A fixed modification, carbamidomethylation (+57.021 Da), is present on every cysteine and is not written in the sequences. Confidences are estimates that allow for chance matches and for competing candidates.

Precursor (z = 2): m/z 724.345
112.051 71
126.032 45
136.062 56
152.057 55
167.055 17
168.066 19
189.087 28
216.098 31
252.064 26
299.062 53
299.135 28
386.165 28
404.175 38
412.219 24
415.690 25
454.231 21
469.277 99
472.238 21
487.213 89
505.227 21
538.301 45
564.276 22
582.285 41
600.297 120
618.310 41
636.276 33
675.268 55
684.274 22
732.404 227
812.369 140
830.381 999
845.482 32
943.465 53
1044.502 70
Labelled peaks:
* 189.087 = b2
* 216.098 = SQ internal
* 386.165 = b4-H2O
* 404.175 = b4
* 415.690 = y8²⁺
* 469.277 = y5
* 472.238 = y9²⁺
* 487.213 = b5-H2O
* 505.227 = b5
* 538.301 = y6-H3PO4
* 600.297 = b6-H2O
* 618.310 = b6
* 636.276 = y6
* 732.404 = y8-H3PO4
* 812.369 = y8-H2O
* 830.381 = y8
* 845.482 = y9-H3PO4
* 943.465 = y9
ID: TSSQTIPPS(ph)PGPAK
Reliability: 0.90
Theoretical neutral mass: 1446.6756 Da
Matched intensity: 77%
Bond coverage: 6 of 13
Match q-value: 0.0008
From protein: C2 domain-containing protein (A0A913YG55)
Location: 1241-1254
Organism: Exaiptasia diaphana
Observed mass: 1446.675 Da
Order not fixed by the main ion series: T1-S2, S3-Q4, P10-K14

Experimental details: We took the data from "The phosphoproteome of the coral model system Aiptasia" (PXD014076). The sample was taken from Exaiptasia diaphana. Experimental condition: material: whole anemones; extract: TiO2 phosphopeptide enrichment after high pH fractionation. Enzyme used for proteolysis: trypsin. Fragment m/z values are singly charged equivalents where a charge could be assigned, and as recorded otherwise.